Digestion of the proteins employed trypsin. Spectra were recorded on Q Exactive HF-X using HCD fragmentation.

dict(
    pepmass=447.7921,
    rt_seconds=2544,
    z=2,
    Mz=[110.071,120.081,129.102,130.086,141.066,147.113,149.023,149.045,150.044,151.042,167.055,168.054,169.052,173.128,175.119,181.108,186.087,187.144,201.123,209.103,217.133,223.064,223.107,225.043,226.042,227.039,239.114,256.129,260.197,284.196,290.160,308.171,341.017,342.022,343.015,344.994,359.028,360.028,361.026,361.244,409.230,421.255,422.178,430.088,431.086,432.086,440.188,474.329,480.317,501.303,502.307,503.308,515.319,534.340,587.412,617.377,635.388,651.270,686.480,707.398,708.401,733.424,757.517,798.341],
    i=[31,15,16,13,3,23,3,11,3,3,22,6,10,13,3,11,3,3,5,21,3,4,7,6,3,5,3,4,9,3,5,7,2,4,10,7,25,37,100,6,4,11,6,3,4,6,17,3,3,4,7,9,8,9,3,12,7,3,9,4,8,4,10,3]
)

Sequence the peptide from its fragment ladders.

The precursor appears at m/z 447.7921 with charge 2+; its neutral mass is 893.570 Da.

Reading the y ions from the C-terminus, with water plus a proton (19.018) as the start:
y1 147.113: +128.095 = K
y2 260.197: +113.084 = L/I
y3 361.244: +101.047 = T
y4 474.329: +113.085 = L/I
y5 587.412: +113.083 = L/I
y6 686.480: +99.068 = V
y7 757.517: +71.037 = A
Mass difference, last y ion to MH+: 137.06 = H

b-ion ladder, read starting at the N-terminus, from a single proton (1.007):
b2 209.103: +208.096 = a gap (could be A + H, in either order)
b3 308.171: +99.068 = V
b4 421.255: +113.084 = L/I
b5 534.340: +113.085 = L/I
b6 635.388: +101.048 = T
Last b -> MH+ - H2O (whole peptide): 241.18 = a gap (could be K + L/I, in either order)

It matches HAVLLTLK, which is 893.570 Da by calculation. The steps do not tell L from I, so the letters chosen there are not shown by the ladders.

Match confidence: confident
Peak annotations: 147.113 [y1] | 260.197 [y2] | 361.244 [y3] | 474.329 [y4] | 587.412 [y5] | 686.480 [y6] | 757.517 [y7] | 209.103 [b2] | 308.171 [b3] | 421.255 [b4] | 534.340 [b5] | 635.388 [b6] | 129.102 [y1-H2O] | 130.086 [y1-NH3] | 290.160 [b3-H2O] | 617.377 [b6-H2O] | 181.108 [a2] | 284.196 [AVL internal] | 110.071 [imm. H]